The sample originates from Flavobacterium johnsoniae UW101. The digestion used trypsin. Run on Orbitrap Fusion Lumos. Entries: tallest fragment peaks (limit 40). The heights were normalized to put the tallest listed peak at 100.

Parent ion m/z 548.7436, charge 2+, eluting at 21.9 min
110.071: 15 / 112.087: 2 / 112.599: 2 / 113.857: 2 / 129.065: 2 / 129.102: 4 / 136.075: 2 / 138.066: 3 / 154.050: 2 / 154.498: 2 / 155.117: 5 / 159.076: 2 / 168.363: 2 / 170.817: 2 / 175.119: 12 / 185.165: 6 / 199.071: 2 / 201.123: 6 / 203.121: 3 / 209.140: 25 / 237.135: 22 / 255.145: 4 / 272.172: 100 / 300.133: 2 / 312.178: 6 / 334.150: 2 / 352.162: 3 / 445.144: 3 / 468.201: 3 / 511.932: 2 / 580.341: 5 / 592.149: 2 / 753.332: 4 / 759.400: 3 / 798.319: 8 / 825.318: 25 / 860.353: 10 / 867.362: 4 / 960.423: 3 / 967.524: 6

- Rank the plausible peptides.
  - HVN[Deamidated]GWDDPR (95%)

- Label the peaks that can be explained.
  y2 at 272.17, b7 at 825.32, a2 at 209.14, b2 at 237.14, H immonium at 110.07, y1 at 175.12, y7 at 860.35, y2-NH3 at 255.15, b3 at 352.16, b3-H2O at 334.15, R-NH3 immonium at 112.09